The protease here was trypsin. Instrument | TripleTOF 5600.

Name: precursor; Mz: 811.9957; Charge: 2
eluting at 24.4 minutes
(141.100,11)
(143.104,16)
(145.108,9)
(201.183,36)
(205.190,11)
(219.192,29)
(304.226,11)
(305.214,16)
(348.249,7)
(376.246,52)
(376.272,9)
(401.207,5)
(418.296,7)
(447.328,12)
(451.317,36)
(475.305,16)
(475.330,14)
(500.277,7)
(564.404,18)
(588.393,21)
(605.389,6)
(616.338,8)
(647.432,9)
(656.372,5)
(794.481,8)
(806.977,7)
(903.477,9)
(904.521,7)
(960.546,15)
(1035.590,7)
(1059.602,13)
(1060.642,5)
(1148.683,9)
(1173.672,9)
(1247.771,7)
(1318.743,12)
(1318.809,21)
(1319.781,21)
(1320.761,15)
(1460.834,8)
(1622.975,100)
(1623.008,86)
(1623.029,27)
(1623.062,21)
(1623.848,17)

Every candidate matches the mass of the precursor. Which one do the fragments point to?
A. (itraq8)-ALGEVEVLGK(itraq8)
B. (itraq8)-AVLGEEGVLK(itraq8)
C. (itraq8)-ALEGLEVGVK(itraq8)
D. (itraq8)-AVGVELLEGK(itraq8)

Selected: B, (itraq8)-AVLGEEGVLK(itraq8). Compare the matched b and y ions: 4 for A, 11 for B, 3 for C and 5 for D.

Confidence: 0.99
Matched peaks: y1 at 451.317 | y2 at 564.404 | y7 at 1035.590 | y8 at 1148.683 | y9 at 1247.771 | b1 at 376.246 | b2 at 475.330 | b3 at 588.393 | b6 at 903.477 | b7 at 960.546 | b8 at 1059.602 | a1 at 348.249 | a2 at 447.328 | precursor at 1623.008 | whole tag at 305.214